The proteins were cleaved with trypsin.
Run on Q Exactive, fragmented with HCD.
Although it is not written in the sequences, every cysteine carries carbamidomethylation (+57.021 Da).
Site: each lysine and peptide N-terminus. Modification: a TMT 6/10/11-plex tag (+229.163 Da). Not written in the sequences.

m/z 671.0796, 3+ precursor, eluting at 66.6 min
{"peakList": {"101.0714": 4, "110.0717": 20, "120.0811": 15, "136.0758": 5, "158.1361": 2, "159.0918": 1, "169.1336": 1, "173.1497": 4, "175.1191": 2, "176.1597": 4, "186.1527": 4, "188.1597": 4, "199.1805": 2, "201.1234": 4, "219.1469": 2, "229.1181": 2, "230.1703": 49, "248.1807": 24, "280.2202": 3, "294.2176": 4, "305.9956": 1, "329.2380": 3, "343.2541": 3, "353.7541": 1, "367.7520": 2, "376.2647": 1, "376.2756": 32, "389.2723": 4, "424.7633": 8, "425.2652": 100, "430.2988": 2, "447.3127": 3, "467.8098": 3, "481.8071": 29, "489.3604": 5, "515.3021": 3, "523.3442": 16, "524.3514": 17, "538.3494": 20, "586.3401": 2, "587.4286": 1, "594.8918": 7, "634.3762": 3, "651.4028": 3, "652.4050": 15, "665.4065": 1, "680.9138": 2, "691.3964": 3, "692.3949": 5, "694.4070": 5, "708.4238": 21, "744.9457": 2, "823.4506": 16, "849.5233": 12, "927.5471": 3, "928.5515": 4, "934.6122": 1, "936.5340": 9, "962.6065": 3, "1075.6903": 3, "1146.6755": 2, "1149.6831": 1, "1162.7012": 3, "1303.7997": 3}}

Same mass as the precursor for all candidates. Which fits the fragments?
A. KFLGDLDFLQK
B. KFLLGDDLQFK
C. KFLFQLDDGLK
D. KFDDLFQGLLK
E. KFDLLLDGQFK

The answer is KFDLLLDGQFK, option E.

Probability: 0.99
Ion assignments: 101.0714 imm Q, 120.0811 imm F, 201.1234 internal-DL-CO, 229.1181 internal-DL, 230.1703 tag ion, 294.2176 b1^2+, 367.7520 b2^2+, 376.2756 y1, 425.2652 b3^2+, 481.8071 b4^2+, 523.3442 y2, 538.3494 b5^2+, 587.4286 b1, 594.8918 b6^2+, 634.3762 y3-NH3, 651.4028 y3, 652.4050 b7^2+, 665.4065 prec-NH3^3+, 680.9138 b8^2+, 691.3964 y4-NH3, 708.4238 y4, 744.9457 b9^2+, 823.4506 y5, 849.5233 b3, 934.6122 a4, 936.5340 y6, 962.6065 b4, 1075.6903 b5, 1162.7012 y8, 1303.7997 b7